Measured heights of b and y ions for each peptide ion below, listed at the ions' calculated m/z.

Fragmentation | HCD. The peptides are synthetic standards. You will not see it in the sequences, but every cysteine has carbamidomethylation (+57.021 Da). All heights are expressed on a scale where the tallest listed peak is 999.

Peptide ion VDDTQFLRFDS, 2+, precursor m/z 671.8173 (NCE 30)
[106.050, 30] <y1+>
[215.103, 420] <b2+>
[221.077, 70] <y2+>
[330.130, 290] <b3+>
[368.145, 70] <y3+>
[431.177, 210] <b4+>
[488.248, 30] <b8++>
[524.246, 589] <y4+>
[559.236, 90] <b5+>
[637.330, 539] <y5+>
[706.304, 50] <b6+>
[784.399, 999] <y6+>
[912.457, 480] <y7+>
[975.489, 190] <b8+>
[1013.505, 280] <y8+>
[1122.558, 50] <b9+>
[1128.532, 470] <y9+>
[1243.559, 390] <y10+>

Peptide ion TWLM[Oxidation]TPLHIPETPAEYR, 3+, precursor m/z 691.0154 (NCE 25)
[175.119, 10] <y1+>
[288.134, 559] <b2+>
[318.161, 30] <y5++>
[338.182, 50] <y2+>
[401.218, 90] <b3+>
[481.733, 160] <y8++>
[498.752, 150] <b8++>
[538.275, 30] <y9++>
[548.254, 40] <b4+>
[555.294, 80] <b9++>
[606.804, 30] <y10++>
[635.315, 70] <y5+>
[649.301, 10] <b5+>
[711.872, 120] <y12++>
[736.362, 50] <y6+>
[762.396, 160] <y13++>
[835.914, 350] <y14++>
[865.405, 20] <y7+>
[892.456, 999] <y15++>
[962.458, 500] <y8+>
[985.496, 30] <y16++>
[996.497, 40] <b8+>
[1075.542, 30] <y9+>
[1109.581, 40] <b9+>

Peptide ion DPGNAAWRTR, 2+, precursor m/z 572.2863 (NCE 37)
[175.119, 40] <y1+>
[213.087, 10] <b2+>
[276.167, 20] <y2+>
[437.736, 10] <y7++>
[466.246, 30] <y8++>
[514.773, 999] <y9++>
[618.347, 10] <y4+>
[689.384, 10] <y5+>
[931.486, 10] <y8+>

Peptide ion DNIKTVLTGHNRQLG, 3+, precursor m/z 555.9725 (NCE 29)
[230.077, 726] <b2+>
[362.696, 272] <y6++>
[391.207, 182] <y7++>
[441.731, 182] <y8++>
[498.273, 182] <y9++>
[547.807, 182] <y10++>
[587.326, 363] <y5+>
[598.331, 636] <y11++>
[662.378, 999] <y12++>
[671.372, 91] <b6+>
[718.920, 272] <y13++>
[724.385, 182] <y6+>
[781.406, 272] <y7+>
[882.454, 182] <y8+>

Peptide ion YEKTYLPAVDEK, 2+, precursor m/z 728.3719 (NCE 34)
[147.113, 110] <y1+>
[276.155, 190] <y2+>
[293.113, 120] <b2+>
[391.182, 220] <y3+>
[421.208, 60] <b3+>
[490.251, 130] <y4+>
[522.256, 140] <b4+>
[561.288, 70] <y5+>
[582.319, 100] <y10++>
[658.341, 999] <y6+>
[685.319, 40] <b5+>
[771.425, 230] <y7+>
[798.403, 70] <b6+>
[934.488, 210] <y8+>
[966.493, 20] <b8+>
[1035.536, 270] <y9+>
[1163.631, 90] <y10+>

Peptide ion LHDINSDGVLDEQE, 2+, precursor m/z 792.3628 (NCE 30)
[148.060, 240] <y1+>
[251.150, 200] <b2+>
[276.119, 470] <y2+>
[366.177, 330] <b3+>
[405.162, 50] <y3+>
[426.696, 70] <b8++>
[476.230, 80] <b9++>
[479.261, 220] <b4+>
[520.189, 60] <y4+>
[532.772, 30] <b10++>
[590.286, 50] <b11++>
[593.304, 200] <b5+>
[633.273, 150] <y5+>
[654.807, 30] <b12++>
[680.336, 100] <b6+>
[795.363, 230] <b7+>
[852.385, 420] <b8+>
[951.453, 999] <b9+>
[1064.537, 450] <b10+>
[1179.564, 290] <b11+>
[1308.607, 240] <b12+>

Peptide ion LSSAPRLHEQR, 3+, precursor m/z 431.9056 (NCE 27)
[175.119, 20] <y1+>
[201.123, 70] <b2+>
[303.178, 70] <y2+>
[359.193, 30] <b4+>
[468.262, 100] <y7++>
[503.781, 60] <y8++>
[547.297, 739] <y9++>
[590.813, 999] <y10++>

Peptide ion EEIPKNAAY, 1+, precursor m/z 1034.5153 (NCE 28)
[259.092, 40] <b2+>
[372.177, 30] <b3+>
[438.198, 30] <y4+>
[566.293, 20] <y5+>
[663.346, 999] <y6+>
[711.367, 100] <b6+>
[776.430, 100] <y7+>
[782.404, 150] <b7+>
[853.441, 100] <b8+>

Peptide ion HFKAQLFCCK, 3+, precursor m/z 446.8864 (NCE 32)
[147.113, 200] <y1+>
[207.118, 20] <b3++>
[242.637, 120] <b4++>
[285.135, 659] <b2+>
[306.666, 60] <b5++>
[307.143, 889] <y2+>
[307.625, 110] <y4++>
[363.208, 120] <b6++>
[364.167, 30] <y5++>
[413.230, 120] <b3+>
[436.742, 100] <b7++>
[467.174, 979] <y3+>
[484.267, 70] <b4+>
[516.758, 30] <b8++>
[527.762, 120] <y8++>
[601.296, 130] <y9++>
[612.325, 170] <b5+>
[614.242, 999] <y4+>
[725.409, 60] <b6+>
[727.327, 390] <y5+>
[855.385, 40] <y6+>
[872.478, 40] <b7+>
[926.422, 170] <y7+>
[1032.508, 10] <b8+>

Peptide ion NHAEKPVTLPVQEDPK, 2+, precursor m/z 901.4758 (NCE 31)
[244.166, 999] <y2+>
[252.109, 586] <b2+>
[323.146, 379] <b3+>
[359.193, 69] <y3+>
[452.189, 482] <b4+>
[488.235, 34] <y4+>
[580.284, 276] <b5+>
[616.294, 103] <y5+>
[776.405, 69] <b7+>
[779.897, 276] <b14++>
[812.415, 379] <y7+>
[925.499, 34] <y8+>
[990.537, 276] <b9+>
[1026.547, 138] <y9+>
[1222.668, 896] <y11+>
[1350.763, 172] <y12+>
[1479.805, 103] <y13+>
[1550.842, 103] <y14+>
[1558.786, 344] <b14+>

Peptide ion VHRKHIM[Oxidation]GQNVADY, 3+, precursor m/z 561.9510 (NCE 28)
[182.081, 440] <y1+>
[237.135, 20] <b2+>
[297.108, 539] <y2+>
[368.145, 50] <y3+>
[393.236, 10] <b3+>
[521.331, 10] <b4+>
[552.298, 40] <b9++>
[609.320, 500] <b10++>
[658.854, 519] <b11++>
[694.372, 999] <b12++>
[751.886, 729] <b13++>